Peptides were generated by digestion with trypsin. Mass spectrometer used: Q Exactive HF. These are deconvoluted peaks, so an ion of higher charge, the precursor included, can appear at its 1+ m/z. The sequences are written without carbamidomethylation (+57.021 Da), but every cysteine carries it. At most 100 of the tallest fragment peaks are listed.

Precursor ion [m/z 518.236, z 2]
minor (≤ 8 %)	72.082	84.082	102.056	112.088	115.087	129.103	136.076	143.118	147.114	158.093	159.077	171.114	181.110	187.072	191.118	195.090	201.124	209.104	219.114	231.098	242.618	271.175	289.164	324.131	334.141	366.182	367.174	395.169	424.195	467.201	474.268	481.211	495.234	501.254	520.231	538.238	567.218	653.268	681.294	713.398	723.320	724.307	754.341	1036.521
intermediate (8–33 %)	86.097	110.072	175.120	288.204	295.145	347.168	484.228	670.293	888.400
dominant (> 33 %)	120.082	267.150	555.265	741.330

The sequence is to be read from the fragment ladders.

Since the precursor at m/z 518.236 has charge 2+, its neutral mass is 1034.457 Da.

Reading from the C-terminal end, the y series starts at water plus a proton (19.018):
y1 175.120: +156.102 = R
y3 347.168: +172.048 = a mass that would fit D + G
y4 484.228: +137.060 = H
y5 555.265: +71.037 = A
y6 670.293: +115.028 = D
y7 741.330: +71.037 = A
y8 888.400: +147.070 = F
Final y -> MH+: 147.06 = F

Reading the b ions from the N-terminus, with a proton (1.007) as the start:
b2 295.145: +294.138 = a mass that would fit F + F
b3 366.182: +71.037 = A
b4 481.211: +115.029 = D

Reading, N- to C-terminus: FFADAH{172.048}R (unresolved stretches are given as masses).

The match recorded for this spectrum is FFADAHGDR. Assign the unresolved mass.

172.048 = GD (calculated 172.048)
Whole peptide: calculated 1034.457 Da, measured 1034.457.

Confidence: 99%
Interpreted peaks:
- Imm-H, 110.072
- Imm-R-17, 112.088
- Imm-F, 120.082
- y1-17, 158.093
- internal AD-28, 159.077
- y1, 175.120
- internal AH-28, 181.110
- internal AD, 187.072
- internal FA-28, 191.118
- internal HG, 195.090
- internal AH, 209.104
- internal FA, 219.114
- y4^2, 242.618
- a2, 267.150
- b2, 295.145
- internal DAH, 324.131
- internal FAD, 334.141
- y3, 347.168
- b3, 366.182
- internal ADAH, 395.169
- y4-17, 467.201
- b4, 481.211
- y4, 484.228
- y5-17, 538.238
- y5, 555.265
- y6-17, 653.268
- y6, 670.293
- y7-18, 723.320
- y7-17, 724.307
- y7, 741.330
- y8, 888.400